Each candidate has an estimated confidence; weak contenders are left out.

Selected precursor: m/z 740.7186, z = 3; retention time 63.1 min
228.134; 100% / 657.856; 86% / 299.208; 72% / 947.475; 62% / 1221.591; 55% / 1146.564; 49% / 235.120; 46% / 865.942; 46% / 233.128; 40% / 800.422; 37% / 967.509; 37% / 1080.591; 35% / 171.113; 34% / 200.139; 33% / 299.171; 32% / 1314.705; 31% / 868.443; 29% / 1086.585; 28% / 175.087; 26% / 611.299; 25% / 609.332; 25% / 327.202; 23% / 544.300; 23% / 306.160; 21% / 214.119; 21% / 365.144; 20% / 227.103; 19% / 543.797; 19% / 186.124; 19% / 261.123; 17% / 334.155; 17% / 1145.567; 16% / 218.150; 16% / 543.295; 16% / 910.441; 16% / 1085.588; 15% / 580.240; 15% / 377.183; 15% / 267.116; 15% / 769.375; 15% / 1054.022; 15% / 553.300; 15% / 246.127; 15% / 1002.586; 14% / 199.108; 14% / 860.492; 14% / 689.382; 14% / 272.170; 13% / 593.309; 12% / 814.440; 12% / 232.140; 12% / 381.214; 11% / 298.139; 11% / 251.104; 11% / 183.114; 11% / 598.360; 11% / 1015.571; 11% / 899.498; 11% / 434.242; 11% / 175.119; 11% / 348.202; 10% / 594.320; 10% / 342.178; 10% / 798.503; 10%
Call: LGGVYMGLDPHLVVTDATYAK
Match probability: 0.99
Mods: none
Calculated monoisotopic mass: 2219.1296 Da
Mass error: +1.9 ppm
Explained intensity: 52%
From protein: Cytochrome P450 (PSYICH_LOCUS15595, A0A9P0D715)
Precursor neutral mass: 2219.134 Da
Order not shown by the fragments: G7-D9, T15-D16, A17-T18, A20-K21
Matched peaks: 218.150 y2, 381.214 y3, 553.300 y5, 769.375 y7, 868.443 y8, 967.509 y9, 1080.591 y10, 609.332 y11(2+), 1314.705 y12, 657.856 y12(2+), 800.422 y15(2+), 865.942 y16(2+), 947.475 y17(2+), 1054.022 y20(2+), 171.113 b2, 228.134 b3, 327.202 b4, 200.139 a3, 299.208 a4, 214.119 internal-GGV, 235.120 internal-PH, 348.202 internal-PHL, 377.183 internal-GGVY

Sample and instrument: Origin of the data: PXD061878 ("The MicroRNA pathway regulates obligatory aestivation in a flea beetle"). The biological material was derived from Psylliodes chrysocephalus. Conditions of this sample: material: whole body, adult females (pool of 4). Proteolytic enzyme: trypsin. MS2 spectra: HCD, acquired on Q Exactive.